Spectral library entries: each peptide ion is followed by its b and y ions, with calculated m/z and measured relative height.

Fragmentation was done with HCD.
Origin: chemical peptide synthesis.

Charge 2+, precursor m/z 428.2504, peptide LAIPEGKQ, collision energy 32
147.076[0.02] = y(1)
185.128[0.63] = b(2)
275.171[0.05] = y(2)
279.648[0.40] = y(5)^2
298.213[0.04] = b(3)
332.193[0.21] = y(3)
336.190[0.05] = y(6)^2
461.235[0.08] = y(4)
558.288[1.00] = y(5)
671.372[0.10] = y(6)
742.409[0.03] = y(7)

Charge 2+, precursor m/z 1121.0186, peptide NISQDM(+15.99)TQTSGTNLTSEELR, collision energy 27
175.119[0.23] = y(1)
228.134[0.36] = b(2)
288.203[0.22] = y(2)
417.246[0.28] = y(3)
546.288[0.19] = y(4)
558.252[0.12] = b(5)
633.320[0.58] = y(5)
705.287[0.07] = b(6)
734.368[0.68] = y(6)
806.335[0.12] = b(7)
847.452[0.25] = y(7)
934.393[0.13] = b(8)
961.495[0.38] = y(8)
963.939[0.11] = y(17)^2
1007.455[0.60] = y(18)^2
1035.441[0.12] = b(9)
1062.543[0.18] = y(9)
1063.997[0.05] = y(19)^2
1119.564[0.78] = y(10)
1122.473[0.09] = b(10)
1206.596[1.00] = y(11)
1307.644[0.98] = y(12)
1435.702[0.45] = y(13)
1507.669[0.06] = b(14)
1536.750[0.50] = y(14)
1683.785[0.17] = y(15)
1798.812[0.19] = y(16)

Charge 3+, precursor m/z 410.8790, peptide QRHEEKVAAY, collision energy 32
182.081[1.00] = y(1)
211.617[0.04] = b(3)^2
253.118[0.14] = y(2)
276.138[0.04] = b(4)^2
285.167[0.14] = b(2)
340.659[0.06] = b(5)^2
404.707[0.24] = b(6)^2
405.206[0.17] = y(7)^2
422.226[0.20] = b(3)
423.224[0.05] = y(4)
454.241[0.17] = b(7)^2
489.759[0.24] = b(8)^2
525.278[0.07] = b(9)^2
551.268[0.16] = b(4)
680.311[0.49] = b(5)
808.406[0.12] = b(6)
809.404[0.04] = y(7)

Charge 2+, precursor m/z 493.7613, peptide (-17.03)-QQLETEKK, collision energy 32
147.113[0.79] = y(1)
240.098[1.00] = b(2)
275.208[0.67] = y(2)
353.182[0.64] = b(3)
374.216[0.39] = y(6)^2
404.250[0.19] = y(3)
438.245[0.03] = y(7)^2
482.225[0.15] = b(4)
505.298[0.89] = y(4)
583.272[0.11] = b(5)
634.341[0.89] = y(5)
747.425[0.60] = y(6)
840.410[0.10] = b(7)

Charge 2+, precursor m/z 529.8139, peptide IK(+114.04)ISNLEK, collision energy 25
147.113[0.16] = y(1)
276.155[0.05] = y(2)
356.229[0.25] = b(2)
389.239[0.04] = y(3)
469.313[0.10] = b(3)
473.272[0.37] = y(7)^2
590.314[0.23] = y(5)
670.388[0.03] = b(5)
703.398[1.00] = y(6)
783.472[0.07] = b(6)
912.515[0.15] = b(7)
945.536[0.16] = y(7)

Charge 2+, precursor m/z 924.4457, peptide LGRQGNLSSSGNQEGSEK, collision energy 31
147.113[0.27] = y(1)
276.155[0.27] = y(2)
327.214[0.20] = b(3)
363.187[0.26] = y(3)
420.209[1.00] = y(4)
455.272[0.09] = b(4)
512.294[0.05] = b(5)
549.251[0.34] = y(5)
586.294[0.05] = b(12)^2
626.337[0.20] = b(6)
650.324[0.16] = b(13)^2
677.310[0.13] = y(6)
714.845[0.14] = b(14)^2
739.421[0.38] = b(7)
743.356[0.10] = b(15)^2
786.872[0.05] = b(16)^2
791.353[0.10] = y(7)
826.453[0.40] = b(8)
839.393[0.10] = y(16)^2
848.374[0.16] = y(8)
851.393[0.17] = b(17)^2
867.904[0.22] = y(17)^2
913.485[0.30] = b(9)
935.406[0.24] = y(9)
1000.517[0.20] = b(10)
1022.439[0.29] = y(10)
1057.538[0.16] = b(11)
1109.471[0.36] = y(11)
1171.581[0.36] = b(12)
1222.555[0.10] = y(12)
1299.640[0.29] = b(13)
1393.619[0.12] = y(14)
1428.683[0.62] = b(14)
1485.704[0.19] = b(15)
1572.736[0.10] = b(16)
1701.779[0.10] = b(17)

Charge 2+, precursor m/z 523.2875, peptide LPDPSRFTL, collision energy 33
132.102[0.02] = y(1)
211.144[0.04] = b(2)
326.171[0.05] = b(3)
360.706[0.18] = y(6)^2
457.740[0.02] = b(8)^2
466.745[0.28] = y(8)^2
623.351[0.04] = y(5)
720.404[1.00] = y(6)
835.431[0.25] = y(7)
932.484[0.13] = y(8)

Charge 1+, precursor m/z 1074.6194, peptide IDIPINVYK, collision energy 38
147.113[0.33] = y(1)
229.118[0.62] = b(2)
310.176[1.00] = y(2)
342.202[0.37] = b(3)
409.245[0.33] = y(3)
439.255[0.33] = b(4)
523.287[0.44] = y(4)
733.424[0.32] = y(6)

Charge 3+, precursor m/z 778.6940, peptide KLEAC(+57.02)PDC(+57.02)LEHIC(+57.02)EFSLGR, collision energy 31
175.119[0.10] = y(1)
232.140[0.07] = y(2)
242.186[0.13] = b(2)
345.224[0.03] = y(3)
371.229[0.12] = b(3)
432.257[0.13] = y(4)
442.266[0.09] = b(4)
559.774[0.26] = y(9)^2
579.325[0.19] = y(5)
602.297[0.19] = b(5)
624.296[0.01] = y(10)^2
677.300[0.25] = b(11)^2
680.838[0.01] = y(11)^2
708.367[0.19] = y(6)
733.842[0.07] = b(12)^2
760.853[0.23] = y(12)^2
813.857[0.01] = b(13)^2
814.376[0.10] = b(7)
818.366[0.07] = y(13)^2
866.893[0.72] = y(14)^2
868.398[1.00] = y(7)
878.379[0.03] = b(14)^2
946.908[0.23] = y(15)^2
974.407[0.07] = b(8)
981.482[0.43] = y(8)
1046.948[0.30] = y(17)^2
1087.491[0.03] = b(9)
1103.490[0.20] = y(18)^2
1118.541[0.28] = y(9)
1216.534[0.17] = b(10)
1247.584[0.14] = y(10)
1360.668[0.03] = y(11)
1732.778[0.01] = y(14)

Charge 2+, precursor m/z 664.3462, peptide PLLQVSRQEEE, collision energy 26
148.060[0.24] = y(1)
211.144[1.00] = b(2)
277.103[0.10] = y(2)
324.228[0.42] = b(3)
406.146[0.02] = y(3)
452.287[0.35] = b(4)
461.777[0.03] = b(8)^2
502.736[0.03] = y(8)^2
526.298[0.30] = b(9)^2
534.204[0.03] = y(4)
551.355[0.22] = b(5)
559.278[0.12] = y(9)^2
590.820[0.94] = b(10)^2
615.820[0.04] = y(10)^2
638.387[0.04] = b(6)
690.305[0.13] = y(5)
777.337[0.62] = y(6)
794.488[0.09] = b(7)
876.406[0.59] = y(7)
922.547[0.09] = b(8)
1004.464[0.76] = y(8)
1051.589[0.17] = b(9)
1117.548[0.94] = y(9)
1180.632[0.07] = b(10)
1230.632[0.17] = y(10)

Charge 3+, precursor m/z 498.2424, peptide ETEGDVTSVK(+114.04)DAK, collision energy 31
147.113[0.21] = y(1)
218.150[0.53] = y(2)
231.098[0.11] = b(2)
288.161[0.05] = y(4)^2
333.177[0.26] = y(3)
337.695[0.07] = y(5)^2
381.211[0.10] = y(6)^2
431.735[0.19] = y(7)^2
481.269[0.08] = y(8)^2
532.189[0.08] = b(5)
538.783[0.05] = y(9)^2
567.293[0.09] = y(10)^2
575.315[0.81] = y(4)
631.257[0.04] = b(6)
631.815[0.02] = y(11)^2
674.383[0.38] = y(5)
682.339[0.04] = y(12)^2
761.415[1.00] = y(6)
862.463[0.65] = y(7)
961.531[0.06] = y(8)